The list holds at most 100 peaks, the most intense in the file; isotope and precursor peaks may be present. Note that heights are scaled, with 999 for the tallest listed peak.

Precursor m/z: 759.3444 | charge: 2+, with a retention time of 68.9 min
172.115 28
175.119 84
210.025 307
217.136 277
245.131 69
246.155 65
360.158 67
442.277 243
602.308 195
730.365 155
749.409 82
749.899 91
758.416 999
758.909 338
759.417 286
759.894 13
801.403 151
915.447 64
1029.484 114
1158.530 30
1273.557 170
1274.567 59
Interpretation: MLDENNAQC[Carbamidomethyl]PVAR
Assignment confidence: near certain, 99%
PTMs: carbamidomethylation on C9
Molecular formula: C60H100N20O22S2
Explained intensity: 45%
Cleavages seen: 10 of 12
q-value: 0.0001
From protein: HTH hxlR-type domain-containing protein (PP_0502, Q88QJ0)
Precursor neutral mass: 1516.674 Da
Order not shown by the fragments: M1-L2, P10-V11
Ions assigned: y1 = 175.119 | a2 = 217.136 | b2 = 245.131 | y2 = 246.155 | b3 = 360.158 | y4 = 442.277 | y5 = 602.308 | y6 = 730.365 | y7 = 801.403 | y8 = 915.447 | y9 = 1029.484 | y10 = 1158.530 | y11 = 1273.557 | y11 13C = 1274.567

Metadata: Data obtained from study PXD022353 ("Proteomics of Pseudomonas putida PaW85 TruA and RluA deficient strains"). This sample is of Pseudomonas putida KT2440 origin. Experimental condition: strain: PaW85 (KT2440 isogenic); material: whole cells; genotype: truA deletion; medium: M9 glucose + casamino acids; time: mid-log phase. Peptides were produced with trypsin as the protease. Tandem mass spectra were obtained on LTQ Orbitrap XL.